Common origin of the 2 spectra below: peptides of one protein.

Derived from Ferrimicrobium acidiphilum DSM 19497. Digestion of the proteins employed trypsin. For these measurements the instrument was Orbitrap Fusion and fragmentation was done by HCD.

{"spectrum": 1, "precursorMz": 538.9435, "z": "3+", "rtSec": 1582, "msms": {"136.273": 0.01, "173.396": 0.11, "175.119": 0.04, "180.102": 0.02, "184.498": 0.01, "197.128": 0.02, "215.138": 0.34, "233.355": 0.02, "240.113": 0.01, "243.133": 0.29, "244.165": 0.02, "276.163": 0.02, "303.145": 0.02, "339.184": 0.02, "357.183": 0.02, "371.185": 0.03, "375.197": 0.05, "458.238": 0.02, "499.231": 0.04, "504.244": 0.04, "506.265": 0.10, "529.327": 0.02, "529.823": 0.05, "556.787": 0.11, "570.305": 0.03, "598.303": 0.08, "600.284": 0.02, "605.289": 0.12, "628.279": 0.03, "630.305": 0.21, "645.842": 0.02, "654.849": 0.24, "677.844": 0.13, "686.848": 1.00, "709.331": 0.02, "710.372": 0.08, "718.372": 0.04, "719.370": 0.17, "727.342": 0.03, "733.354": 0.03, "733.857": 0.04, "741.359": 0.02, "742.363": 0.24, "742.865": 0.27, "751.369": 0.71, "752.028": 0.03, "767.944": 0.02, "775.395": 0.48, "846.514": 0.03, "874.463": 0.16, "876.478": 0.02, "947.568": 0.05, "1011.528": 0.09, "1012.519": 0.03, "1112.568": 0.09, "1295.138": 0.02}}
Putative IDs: {"IELM[Oxidation]THVGLTEAER": "very high"}
Fragment ions: 175.12 y1+ | 215.14 a2+ | 243.13 b2+ | 303.15 y5++ | 371.19 b6++ | 375.20 y3+ | 499.23 internal-LM[Oxidation]TH | 504.24 y4+ | 506.27 y9++ | 556.79 y10++ | 598.30 y11-CH4SO++ | 605.29 y5+ | 630.31 y11++ | 654.85 y12-CH4SO++ | 677.84 y12-H2O++ | 686.85 y12++ | 718.37 y6+ | 719.37 y13-CH4SO++ | 741.36 b6+ | 742.36 y13-H2O++ | 742.87 y13-H2O++ M+1 | 751.37 y13++ | 775.40 y7+ | 874.46 y8+ | 1011.53 y9+ | 1112.57 y10+

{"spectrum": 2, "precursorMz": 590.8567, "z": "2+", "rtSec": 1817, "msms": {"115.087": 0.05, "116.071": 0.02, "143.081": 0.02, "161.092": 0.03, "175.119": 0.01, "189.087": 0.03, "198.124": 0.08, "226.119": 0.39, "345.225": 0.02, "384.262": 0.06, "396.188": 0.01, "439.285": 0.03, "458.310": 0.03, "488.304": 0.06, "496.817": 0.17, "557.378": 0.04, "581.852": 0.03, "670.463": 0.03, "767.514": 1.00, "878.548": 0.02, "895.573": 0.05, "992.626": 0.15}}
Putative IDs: {"STPQPIVIGIR": "very high"}
Fragment ions: 161.09 a2+ | 175.12 y1+ | 189.09 b2+ | 198.12 internal-PQ-CO | 226.12 internal-PQ | 345.23 y3+ | 384.26 y7++ | 396.19 b4-H2O+ | 458.31 y4+ | 488.30 y9-NH3++ | 496.82 y9++ | 557.38 y5+ | 581.85 p-H2O++ | 670.46 y6+ | 767.51 y7+ | 878.55 y8-NH3+ | 895.57 y8+ | 992.63 y9+

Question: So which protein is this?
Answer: Putative dihydroneopterin aldolase (folB, A0A0D8FUL9).

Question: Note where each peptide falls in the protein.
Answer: IELMTHVGLTEAER (10-23), STPQPIVIGIR (24-34).

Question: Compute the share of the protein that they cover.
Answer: Coverage 19% (25/129 residues).